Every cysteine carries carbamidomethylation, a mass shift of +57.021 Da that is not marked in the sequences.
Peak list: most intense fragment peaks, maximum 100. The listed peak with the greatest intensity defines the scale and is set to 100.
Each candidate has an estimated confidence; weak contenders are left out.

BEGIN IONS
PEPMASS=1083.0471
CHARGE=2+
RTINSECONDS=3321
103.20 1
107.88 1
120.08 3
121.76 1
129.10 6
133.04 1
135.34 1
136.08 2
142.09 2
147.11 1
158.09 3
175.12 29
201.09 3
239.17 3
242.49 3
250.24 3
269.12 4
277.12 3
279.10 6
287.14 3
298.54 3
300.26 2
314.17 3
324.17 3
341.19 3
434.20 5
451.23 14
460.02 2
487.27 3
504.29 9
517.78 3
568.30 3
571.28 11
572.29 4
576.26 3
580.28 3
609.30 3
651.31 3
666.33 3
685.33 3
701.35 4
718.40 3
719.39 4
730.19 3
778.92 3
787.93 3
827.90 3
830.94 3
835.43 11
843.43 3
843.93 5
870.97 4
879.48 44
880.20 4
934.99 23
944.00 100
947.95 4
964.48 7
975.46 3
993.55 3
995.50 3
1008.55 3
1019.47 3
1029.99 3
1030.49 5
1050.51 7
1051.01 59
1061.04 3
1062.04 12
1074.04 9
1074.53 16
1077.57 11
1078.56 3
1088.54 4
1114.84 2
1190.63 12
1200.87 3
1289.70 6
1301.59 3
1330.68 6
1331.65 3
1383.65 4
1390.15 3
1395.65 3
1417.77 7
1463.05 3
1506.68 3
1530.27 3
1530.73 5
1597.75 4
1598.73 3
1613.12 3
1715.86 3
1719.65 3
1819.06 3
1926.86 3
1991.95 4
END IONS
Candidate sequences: {"YDEPSRQVILEALAEFER": "99%"}
Chemical formula: C96H149N25O32 | Error: -0.2 ppm | Share of listed intensity explained: 56% | Backbone bonds with an ion: 14 of 17 | Neutral mass: 2164.080 Da | Order not shown by the fragments: Y1-D2, S5-R6, F16-E17
Matched peaks: 120.08 -> imm. F, 136.08 -> imm. Y, 158.09 -> y1-NH3, 175.12 -> y1, 201.09 -> internal-EA, 277.12 -> internal-EF, 279.10 -> b2, 287.14 -> y2-NH3, 314.17 -> internal-LEA, 341.19 -> internal-PSR, 434.20 -> y3-NH3, 451.23 -> y3, 580.28 -> y4, 651.31 -> y5, 701.35 -> b12^2, 778.92 -> y13-NH3^2, 830.94 -> y14^2, 835.43 -> y7, 870.97 -> y15-NH3^2, 879.48 -> y15^2, 934.99 -> y16-H2O^2, 944.00 -> y16^2, 964.48 -> y8, 975.46 -> b8, 1074.04 -> precursor-H2O^2, 1074.53 -> precursor-NH3^2, 1077.57 -> y9, 1088.54 -> b9, 1190.63 -> y10, 1289.70 -> y11, 1330.68 -> b11, 1417.77 -> y12

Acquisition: Experimental condition: run type: standard. Which fragmentation method? HCD. Sample: chemically synthesised peptides.